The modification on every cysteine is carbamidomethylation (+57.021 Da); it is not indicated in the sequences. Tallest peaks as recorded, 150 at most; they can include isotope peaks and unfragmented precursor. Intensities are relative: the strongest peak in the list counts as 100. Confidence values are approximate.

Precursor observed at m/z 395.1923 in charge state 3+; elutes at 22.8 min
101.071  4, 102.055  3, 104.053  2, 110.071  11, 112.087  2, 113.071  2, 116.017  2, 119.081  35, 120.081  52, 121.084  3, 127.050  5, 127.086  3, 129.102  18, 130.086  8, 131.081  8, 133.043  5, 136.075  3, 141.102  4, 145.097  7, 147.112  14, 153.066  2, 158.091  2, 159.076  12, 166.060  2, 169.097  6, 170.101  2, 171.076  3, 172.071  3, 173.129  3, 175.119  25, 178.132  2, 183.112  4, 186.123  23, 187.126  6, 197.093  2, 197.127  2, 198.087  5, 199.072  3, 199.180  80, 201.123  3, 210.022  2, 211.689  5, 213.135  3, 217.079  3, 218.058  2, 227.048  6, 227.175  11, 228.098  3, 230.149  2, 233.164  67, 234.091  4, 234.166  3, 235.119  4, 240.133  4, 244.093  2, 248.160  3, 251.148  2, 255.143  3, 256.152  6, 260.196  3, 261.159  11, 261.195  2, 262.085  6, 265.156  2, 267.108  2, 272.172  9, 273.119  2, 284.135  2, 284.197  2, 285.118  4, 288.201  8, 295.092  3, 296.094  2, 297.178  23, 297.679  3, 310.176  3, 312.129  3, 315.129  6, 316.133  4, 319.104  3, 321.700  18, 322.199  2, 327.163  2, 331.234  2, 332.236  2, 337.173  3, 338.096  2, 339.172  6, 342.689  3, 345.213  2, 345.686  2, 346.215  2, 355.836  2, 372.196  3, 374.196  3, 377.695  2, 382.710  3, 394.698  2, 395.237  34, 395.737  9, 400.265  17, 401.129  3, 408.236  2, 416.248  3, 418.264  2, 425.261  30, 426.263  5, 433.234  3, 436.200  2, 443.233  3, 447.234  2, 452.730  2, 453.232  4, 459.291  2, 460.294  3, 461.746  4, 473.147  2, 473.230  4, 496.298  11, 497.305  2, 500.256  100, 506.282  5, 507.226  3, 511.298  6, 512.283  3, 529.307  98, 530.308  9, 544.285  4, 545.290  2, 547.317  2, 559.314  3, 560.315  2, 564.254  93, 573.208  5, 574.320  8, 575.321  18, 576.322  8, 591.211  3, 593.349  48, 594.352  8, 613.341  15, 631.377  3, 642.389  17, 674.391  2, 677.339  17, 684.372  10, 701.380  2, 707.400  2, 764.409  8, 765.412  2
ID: TCGTGNPAHLR
Assignment confidence: near certain
Modified residues: only the fixed ones | Calculated mass: 1182.5564 Da | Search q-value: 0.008 | Order taken from the database: T1-C2
Annotated peaks: 175.119 = y1 | 288.201 = y2 | 425.261 = y3 | 213.135 = y3++ | 496.298 = y4 | 593.349 = y5 | 297.178 = y5++ | 707.400 = y6 | 764.409 = y7 | 382.710 = y7++ | 433.234 = y8++ | 461.746 = y9++ | 262.085 = b2 | 319.104 = b3 | 591.211 = b6 | 158.091 = y1-NH3 | 408.236 = y3-NH3 | 345.686 = y6-NH3++ | 374.196 = y7-NH3++ | 453.232 = y9-NH3++ | 573.208 = b6-H2O | 234.091 = a2 | 110.071 = imm H | 112.087 = imm R-NH3 | 133.043 = imm C(cam) | 297.679 = y5++ M+1 | 426.263 = y3 M+1 | 497.305 = y4 M+1 | 594.352 = y5 M+1 | 765.412 = y7 M+1

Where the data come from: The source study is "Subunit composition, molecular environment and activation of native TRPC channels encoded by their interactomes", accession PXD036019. The study's record names Mus musculus and Rattus norvegicus. Experimental condition: material: brain plasma membrane-enriched fraction; genotype: TRPC1 knockout; treatment: affinity purification with anti-TRPC1 antibodies (1A+1B); extract: solubilised in ComplexioLyte CL-91. Digest: trypsin.